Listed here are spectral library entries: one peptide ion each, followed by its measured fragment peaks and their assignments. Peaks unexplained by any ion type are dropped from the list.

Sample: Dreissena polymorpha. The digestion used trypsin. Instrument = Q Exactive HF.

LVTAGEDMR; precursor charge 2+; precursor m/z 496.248
72.081:36% Imm-V
74.061:6% Imm-T
84.045:1% Imm-E-H2O
86.097:77% Imm-L/I
112.087:2% Imm-R-NH3
145.097:19% internal-TA-CO
158.092:2% y1-NH3
173.093:9% internal-TA
173.128:1% internal-VT-CO
175.119:16% y1
183.111:1% internal-VT-H2O
185.165:100% a2
187.071:2% internal-GE
201.124:2% internal-VT
213.160:29% b2
289.132:4% y2-NH3
296.197:5% b3-H2O
302.098:5% internal-GED
306.159:75% y2
314.206:5% b3
359.154:2% internal-TAGE
404.160:4% y3-NH3
421.187:8% y3
430.700:2% y8-H2O^2+
550.226:2% y4
590.226:2% y5-NH3
607.251:32% y5
678.289:20% y6
761.326:2% y7-H2O
779.335:71% y7
878.408:5% y8
Match confidence: 99%

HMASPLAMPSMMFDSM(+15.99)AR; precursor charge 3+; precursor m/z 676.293
157.097:18% internal-SP-CO
167.082:21% internal-SP-H2O
175.119:30% y1
185.092:32% internal-SP
246.156:13% y2
262.618:13% b5^2+
269.107:31% b2
298.123:19% internal-MPS-H2O
316.133:23% internal-MPS
322.134:11% b3-H2O
340.141:12% b3
354.678:8% b7^2+
409.164:22% b4-H2O
416.225:38% y4-CH4SO
427.176:32% b4
480.223:26% y4
531.253:22% y5-CH4SO
595.250:28% y5
637.314:46% b6
678.321:46% y6-CH4SO
680.359:17% a7
690.338:19% b7-H2O
708.351:100% b7
742.320:42% y6
809.363:39% y7-CH4SO
821.380:8% b8-H2O
839.393:47% b8
873.363:29% y7
940.402:26% y8-CH4SO
1023.482:7% b10
1027.433:33% y9-CH4SO
1091.431:25% y9
1124.484:79% y10-CH4SO
1188.484:25% y10
Match confidence: 99%

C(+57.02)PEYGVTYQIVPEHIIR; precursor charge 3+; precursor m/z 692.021
169.134:2% internal-VP-CO
173.128:46% internal-VT-CO
175.119:12% y1
185.165:8% internal-IV-CO
197.129:5% internal-VP
199.108:8% internal-PE-CO
201.123:20% internal-VT
213.159:4% internal-IV
227.102:7% internal-PE
237.124:5% internal-TY-CO
251.150:4% internal-HI
258.090:2% b2
265.118:6% internal-TY
269.677:5% y4^2+
288.202:5% y2
292.130:10% internal-YQ
364.161:5% internal-PEH
382.725:12% y6^2+
387.132:14% b3
390.168:2% internal-PEY
393.175:2% internal-TYQ
401.287:5% y3
477.245:5% internal-PEHI
538.346:19% y4
546.257:5% internal-PEYGV
550.196:6% b4
590.330:2% internal-PEHII
607.220:4% b5
647.306:2% internal-PEYGVT
667.388:6% y5
706.285:12% b6
747.418:6% y6-NH3
764.441:100% y6
789.323:18% b7-H2O
807.333:21% b7
863.510:26% y7
952.385:2% b8-H2O
970.395:2% b8
976.596:15% y8
1080.442:2% b9-H2O
1098.457:9% b9
1104.657:6% y9
Match confidence: 98%

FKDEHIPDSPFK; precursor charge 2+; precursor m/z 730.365
110.072:17% Imm-H
120.081:21% Imm-F
129.102:89% y1-H2O
130.086:12% y1-NH3
147.113:18% y1
157.097:3% internal-SP-CO
185.092:3% internal-SP
217.133:8% internal-PF-CO
223.155:4% internal-HI-CO
245.129:6% internal-PF
249.099:3% internal-EH-H2O
251.151:6% internal-HI
259.143:3% b2-NH3
267.109:9% internal-EH
276.169:10% b2
294.181:14% y2
300.120:7% internal-PDS
332.160:3% internal-SPF
364.126:3% internal-DEH-H2O
380.194:9% internal-EHI
382.136:21% internal-DEH
460.255:6% y4-H2O
478.266:53% y4
495.219:15% internal-DEHI
520.236:3% b4
593.290:6% y5
629.306:15% a5
639.285:3% b5-H2O
656.831:8% y11^2+
657.300:28% b5
672.335:11% y6-H2O
690.345:100% y6
742.391:23% a6
752.376:3% b6-H2O
770.383:47% b6
803.429:18% y7
940.485:12% y8
982.462:6% b8
1184.559:16% y10
Match confidence: 99%

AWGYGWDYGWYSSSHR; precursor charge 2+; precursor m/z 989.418
136.076:28% Imm-Y
159.092:39% Imm-W
175.119:100% y1
230.129:23% a2
258.123:35% b2
315.144:35% b3
359.133:9% internal-GWD
486.243:15% y4
535.234:15% b5
573.275:41% y5
736.337:47% y6
922.421:23% y7
979.442:76% y8
1142.500:86% y9
1257.525:74% y10
1443.606:32% y11
1500.634:62% y12
1720.701:32% y14
Match confidence: 99%